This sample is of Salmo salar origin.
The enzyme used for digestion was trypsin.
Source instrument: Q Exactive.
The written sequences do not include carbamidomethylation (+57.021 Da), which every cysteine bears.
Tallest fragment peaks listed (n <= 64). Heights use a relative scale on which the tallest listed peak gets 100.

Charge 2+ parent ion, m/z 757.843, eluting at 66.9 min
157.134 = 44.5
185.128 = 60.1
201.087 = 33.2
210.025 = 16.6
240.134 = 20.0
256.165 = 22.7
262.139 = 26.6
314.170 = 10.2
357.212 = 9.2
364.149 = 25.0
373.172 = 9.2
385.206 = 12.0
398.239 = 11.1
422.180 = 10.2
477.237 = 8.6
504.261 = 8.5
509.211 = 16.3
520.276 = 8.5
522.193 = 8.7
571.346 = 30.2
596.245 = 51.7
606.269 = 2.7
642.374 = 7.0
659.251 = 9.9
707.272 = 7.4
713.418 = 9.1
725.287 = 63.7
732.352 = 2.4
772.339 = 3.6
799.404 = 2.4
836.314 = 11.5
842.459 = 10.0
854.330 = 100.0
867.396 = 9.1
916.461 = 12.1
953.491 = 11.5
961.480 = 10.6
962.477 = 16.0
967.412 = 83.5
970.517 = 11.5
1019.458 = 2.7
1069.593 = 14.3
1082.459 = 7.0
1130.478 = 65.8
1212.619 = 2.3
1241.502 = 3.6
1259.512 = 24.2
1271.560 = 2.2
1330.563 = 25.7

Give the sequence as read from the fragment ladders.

Neutral mass 1513.671 Da (precursor m/z 757.843, 2+).

y series, C-terminal end first, starting from the mass of water plus a proton (19.018):
y ion 422.180: +403.162 = a gap, not read here
y ion 509.211: +87.031 = S
y ion 596.245: +87.034 = S
y ion 725.287: +129.042 = E
y ion 854.330: +129.043 = E
y ion 967.412: +113.082 = L/I
y ion 1130.478: +163.066 = Y
y ion 1259.512: +129.034 = E
y ion 1330.563: +71.051 = A
From the last y ion to the whole peptide (MH+): 184.12 = a gap, perhaps A + L/I

Starting from a proton (1.007), the b series reads from the N-terminus:
b2 185.128: +184.121 = a gap, perhaps A + L/I
b3 256.165: +71.037 = A
b4 385.206: +129.041 = E

Result: [gap 184.121]AEYLEESS[gap 403.162], incomplete where a mass is shown. Read L as L or I.

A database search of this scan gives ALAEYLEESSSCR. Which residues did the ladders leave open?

184.121 Da is AL, whose residues add up to 184.121.
403.162 Da is SC(+57.02)R, whose residues add up to 403.164.
Whole peptide: calculated 1513.672 Da, measured 1513.671.

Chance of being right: 0.99
Peak assignments:
y7	854.330
y8	967.412
y9	1130.478
y6	725.287
b2	185.128
y5	596.245
a2	157.134
int. AE	201.087
y11	1330.563
int. AEY	364.149
y10	1259.512
b3	256.165
y4	509.211
b4	385.206
y7-H2O	836.314
int. LAE	314.170
y3	422.180
a4	357.212
int. LAEY	477.237
y6-H2O	707.272
y10-H2O	1241.502